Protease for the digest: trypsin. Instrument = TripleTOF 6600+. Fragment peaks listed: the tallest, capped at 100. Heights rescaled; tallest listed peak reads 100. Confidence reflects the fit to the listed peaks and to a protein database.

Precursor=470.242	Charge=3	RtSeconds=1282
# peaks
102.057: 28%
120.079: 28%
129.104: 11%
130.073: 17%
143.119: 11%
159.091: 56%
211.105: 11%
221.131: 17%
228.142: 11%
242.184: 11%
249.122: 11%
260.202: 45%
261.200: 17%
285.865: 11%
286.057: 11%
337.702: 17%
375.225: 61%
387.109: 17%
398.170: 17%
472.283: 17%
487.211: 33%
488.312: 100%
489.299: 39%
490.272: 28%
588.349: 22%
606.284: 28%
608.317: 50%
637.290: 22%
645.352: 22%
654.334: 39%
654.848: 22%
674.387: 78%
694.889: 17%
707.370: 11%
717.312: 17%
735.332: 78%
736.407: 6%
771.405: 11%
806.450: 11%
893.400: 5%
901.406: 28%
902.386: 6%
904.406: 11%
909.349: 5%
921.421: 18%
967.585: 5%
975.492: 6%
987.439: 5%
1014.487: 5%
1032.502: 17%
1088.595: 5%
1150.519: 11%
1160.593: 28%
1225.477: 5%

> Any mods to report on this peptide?
No, there is none to report.

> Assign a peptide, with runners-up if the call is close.
TFKGGDEWIDLK [99%]

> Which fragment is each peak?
{"y2": 260.202, "y3": 375.225, "y4": 488.312, "y5": 674.387, "y5++": 337.702, "y8": 975.492, "y9": 1032.502, "y10": 1160.593, "y11++": 654.334, "b2": 249.122, "b6": 606.284, "b7": 735.332, "b8": 921.421, "y1-H2O": 129.104, "y9-H2O": 1014.487, "b7-H2O": 717.312, "a2": 221.131, "imm(F)": 120.079, "imm(W)": 159.091}

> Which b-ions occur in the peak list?
b2, b6, b7 and b8.